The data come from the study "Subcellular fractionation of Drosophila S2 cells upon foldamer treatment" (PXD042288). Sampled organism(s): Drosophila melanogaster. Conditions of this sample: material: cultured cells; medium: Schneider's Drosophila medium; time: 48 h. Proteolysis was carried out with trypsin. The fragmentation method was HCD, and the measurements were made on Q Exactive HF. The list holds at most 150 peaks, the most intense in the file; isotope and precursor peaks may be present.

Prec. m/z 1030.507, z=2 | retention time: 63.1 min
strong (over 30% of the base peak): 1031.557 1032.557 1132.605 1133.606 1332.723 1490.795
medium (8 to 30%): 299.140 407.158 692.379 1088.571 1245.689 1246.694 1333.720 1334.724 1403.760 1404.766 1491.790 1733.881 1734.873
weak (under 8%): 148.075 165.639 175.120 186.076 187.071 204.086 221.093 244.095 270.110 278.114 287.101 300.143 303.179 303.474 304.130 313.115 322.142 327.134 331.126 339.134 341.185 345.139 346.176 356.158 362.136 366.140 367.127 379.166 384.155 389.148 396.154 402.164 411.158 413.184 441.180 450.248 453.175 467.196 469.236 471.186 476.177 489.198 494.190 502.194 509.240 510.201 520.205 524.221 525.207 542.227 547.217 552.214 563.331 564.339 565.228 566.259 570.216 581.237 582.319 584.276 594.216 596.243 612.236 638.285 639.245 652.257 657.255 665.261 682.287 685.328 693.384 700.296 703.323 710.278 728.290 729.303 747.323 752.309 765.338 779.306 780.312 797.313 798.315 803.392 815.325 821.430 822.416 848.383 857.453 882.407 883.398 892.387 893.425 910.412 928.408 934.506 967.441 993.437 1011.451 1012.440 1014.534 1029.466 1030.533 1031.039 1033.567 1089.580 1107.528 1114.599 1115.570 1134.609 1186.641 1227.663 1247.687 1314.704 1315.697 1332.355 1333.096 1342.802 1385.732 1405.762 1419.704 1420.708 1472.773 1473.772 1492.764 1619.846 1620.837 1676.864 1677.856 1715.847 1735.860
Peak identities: 175.120: y_1; 303.179: y_2; 450.248: y_3; 563.331: y_4; 692.379: y_5; 934.506: y_7; 1132.605: y_9; 1245.689: y_10; 1332.723: y_11; 1403.760: y_12; 1490.795: y_13; 1619.846: y_14; 1676.864: y_15; 1733.881: y_16; 327.134: b_2; 384.155: b_3; 441.180: b_4; 657.255: b_6; 728.290: b_7; 815.325: b_8; 928.408: b_9; 1014.534: y_8-NH3; 1114.599: y_9-H2O; 1115.570: y_9-NH3; 1314.704: y_11-H2O; 1472.773: y_13-H2O; 552.214: b_5-H2O; 639.245: b_6-H2O; 710.278: b_7-H2O; 797.313: b_8-H2O; 1011.451: b_10-H2O; 299.140: a_2; 356.158: a_3; 413.184: a_4; 700.296: a_7; 187.071: internal GE; 221.093: internal YG; 244.095: internal GGE; 278.114: internal YGG; 331.126: internal GGES; 345.139: internal GESA; 407.158: internal YGGE; 469.236: internal PLEE; 582.319: internal PLEEL; 300.143: a_2 isotope; 564.339: y_4 isotope; 693.384: y_5 isotope; 798.315: b_8-H2O isotope; 1133.606: y_9 isotope; 1134.609: y_9 2nd isotope; 1246.694: y_10 isotope; 1247.687: y_10 2nd isotope; 1315.697: y_11-H2O isotope; 1333.720: y_11 isotope; 1334.724: y_11 2nd isotope; 1404.766: y_12 isotope; 1405.762: y_12 2nd isotope; 1473.772: y_13-H2O isotope; 1491.790: y_13 isotope; 1620.837: y_14 isotope; 1677.856: y_15 isotope; 1734.873: y_16 isotope
Top hit: YYGGESASITPLEELFQR
ID confidence: 99%
Competing matches: none
Mods: none | Molecular formula: C93H138N22O31 | Bond coverage: 14 of 17 | Measured neutral mass: 2058.999 Da